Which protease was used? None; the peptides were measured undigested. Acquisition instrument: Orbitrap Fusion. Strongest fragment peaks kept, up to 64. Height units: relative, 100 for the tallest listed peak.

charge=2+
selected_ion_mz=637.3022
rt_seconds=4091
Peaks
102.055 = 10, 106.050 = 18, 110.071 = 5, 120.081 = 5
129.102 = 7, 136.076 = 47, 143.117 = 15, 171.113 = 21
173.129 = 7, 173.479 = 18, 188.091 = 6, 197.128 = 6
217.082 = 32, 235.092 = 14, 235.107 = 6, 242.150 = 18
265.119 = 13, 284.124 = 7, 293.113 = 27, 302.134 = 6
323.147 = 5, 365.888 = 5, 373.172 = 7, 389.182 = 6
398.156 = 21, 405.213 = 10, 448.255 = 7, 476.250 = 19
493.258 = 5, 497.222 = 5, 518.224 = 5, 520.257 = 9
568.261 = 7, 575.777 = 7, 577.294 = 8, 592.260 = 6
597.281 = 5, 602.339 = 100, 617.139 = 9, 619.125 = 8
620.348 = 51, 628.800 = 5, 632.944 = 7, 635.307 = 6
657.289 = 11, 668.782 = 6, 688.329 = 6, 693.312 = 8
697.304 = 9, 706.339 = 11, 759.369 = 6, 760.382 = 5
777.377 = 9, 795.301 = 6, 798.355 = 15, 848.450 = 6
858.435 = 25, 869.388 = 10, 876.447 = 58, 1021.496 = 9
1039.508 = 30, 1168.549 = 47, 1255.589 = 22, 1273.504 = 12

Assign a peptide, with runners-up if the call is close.
GLAYATEAVYES (near certain)

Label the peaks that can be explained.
[(102.055, "immonium E"), (106.050, "y1"), (136.076, "immonium Y"), (143.117, "a2"), (171.113, "b2"), (217.082, "y2-H2O"), (235.092, "y2"), (235.107, "internal AY"), (242.150, "b3"), (265.119, "internal YE-CO"), (284.124, "internal ATE-H2O"), (293.113, "internal YE"), (302.134, "internal ATE"), (373.172, "internal ATEA"), (398.156, "y3"), (405.213, "b4"), (448.255, "a5"), (476.250, "b5"), (497.222, "y4"), (568.261, "y5"), (577.294, "b6"), (688.329, "b7-H2O"), (697.304, "y6"), (706.339, "b7"), (759.369, "b8-H2O"), (777.377, "b8"), (798.355, "y7"), (848.450, "a9"), (858.435, "b9-H2O"), (869.388, "y8"), (876.447, "b9"), (1021.496, "b10-H2O"), (1039.508, "b10"), (1168.549, "b11")]